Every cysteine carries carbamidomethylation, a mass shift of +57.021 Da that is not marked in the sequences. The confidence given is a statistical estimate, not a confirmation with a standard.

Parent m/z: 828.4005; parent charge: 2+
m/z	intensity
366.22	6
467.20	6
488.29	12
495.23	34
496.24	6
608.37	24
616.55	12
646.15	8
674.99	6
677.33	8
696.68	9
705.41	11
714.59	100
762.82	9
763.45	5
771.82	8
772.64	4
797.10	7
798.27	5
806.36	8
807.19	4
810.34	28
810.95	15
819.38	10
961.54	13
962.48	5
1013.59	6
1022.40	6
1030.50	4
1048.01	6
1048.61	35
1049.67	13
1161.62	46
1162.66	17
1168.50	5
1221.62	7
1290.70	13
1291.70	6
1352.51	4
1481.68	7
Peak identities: 488.29 y4, 616.55 y5, 961.54 y8, 1048.61 y9, 1161.62 y10, 1290.70 y11, 646.15 y11(2+), 714.59 y12(2+), 771.82 y13(2+), 366.22 b3, 495.23 b4, 608.37 b5, 1168.50 b10, 1481.68 b13, 1030.50 y9-H2O, 705.41 y12-H2O(2+), 762.82 y13-H2O(2+), 677.33 b6-H2O, 806.36 b7-H2O, 1022.40 b9-H2O, 1221.62 b11-H2O, 467.20 a4, 819.38 prec-H2O(2+), 496.24 b4 13C, 807.19 b7-H2O 13C, 962.48 y8 13C, 1049.67 y9 13C, 1162.66 y10 13C, 1291.70 y11 13C
Ranking:
1. [Acetyl]-ADHELSESEKAIER, probability 0.99
Mods: acetylation on the N-terminus
Formula: C68H110N20O28
Cleavages seen: 9 of 13
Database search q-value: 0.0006
Organism: Trypanosoma brucei
Measured neutral mass: 1654.786 Da

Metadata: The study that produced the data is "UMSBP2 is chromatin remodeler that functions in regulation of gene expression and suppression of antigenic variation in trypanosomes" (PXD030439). The sample was obtained from Trypanosoma brucei. Sample details: material: cell lysate; treatment: affinity pull-down with TbUMSBP2 bait; extract: high-salt eluate, SDS-PAGE gel band, tryptic digest. The digestion used trypsin. Recorded with CID fragmentation (instrument: LTQ Orbitrap). Low-resolution MS/MS; allow 0.5 m/z on fragment masses.